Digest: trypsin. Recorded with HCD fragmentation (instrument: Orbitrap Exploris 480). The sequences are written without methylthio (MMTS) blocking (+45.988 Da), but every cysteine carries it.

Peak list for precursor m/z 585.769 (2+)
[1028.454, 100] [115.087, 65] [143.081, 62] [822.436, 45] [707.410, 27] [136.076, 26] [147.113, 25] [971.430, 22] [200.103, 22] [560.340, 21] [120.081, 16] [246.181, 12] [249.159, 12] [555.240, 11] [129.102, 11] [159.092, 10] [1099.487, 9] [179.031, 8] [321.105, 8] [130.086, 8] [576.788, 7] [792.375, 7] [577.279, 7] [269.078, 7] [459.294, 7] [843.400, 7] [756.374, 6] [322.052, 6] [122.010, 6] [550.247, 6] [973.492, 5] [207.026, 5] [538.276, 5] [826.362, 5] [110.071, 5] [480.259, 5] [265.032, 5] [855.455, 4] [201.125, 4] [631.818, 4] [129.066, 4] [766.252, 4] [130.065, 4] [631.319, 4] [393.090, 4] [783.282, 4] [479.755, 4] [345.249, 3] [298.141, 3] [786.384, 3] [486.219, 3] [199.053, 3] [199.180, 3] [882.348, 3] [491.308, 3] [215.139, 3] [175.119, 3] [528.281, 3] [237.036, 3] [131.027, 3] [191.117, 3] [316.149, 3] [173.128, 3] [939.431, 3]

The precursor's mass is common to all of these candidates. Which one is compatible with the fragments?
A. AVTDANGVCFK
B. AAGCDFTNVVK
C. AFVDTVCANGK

Answer: B
Tally of matched b and y ions: 3 for A, 14 for B and 3 for C.

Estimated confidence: 99%
Ion assignments:
* 115.087 = a2
* 120.081 = F immonium
* 129.066 = internal-AG
* 129.102 = y1-H2O
* 130.086 = y1-NH3
* 143.081 = b2
* 147.113 = y1
* 179.031 = internal-GC-CO
* 200.103 = b3
* 207.026 = internal-GC
* 237.036 = internal-CD-CO
* 246.181 = y2
* 265.032 = internal-CD
* 322.052 = internal-GCD
* 345.249 = y3
* 393.090 = internal-AGCD
* 459.294 = y4
* 486.219 = y8++
* 550.247 = y10++
* 560.340 = y5
* 707.410 = y6
* 822.436 = y7
* 971.430 = y8
* 1028.454 = y9
* 1099.487 = y10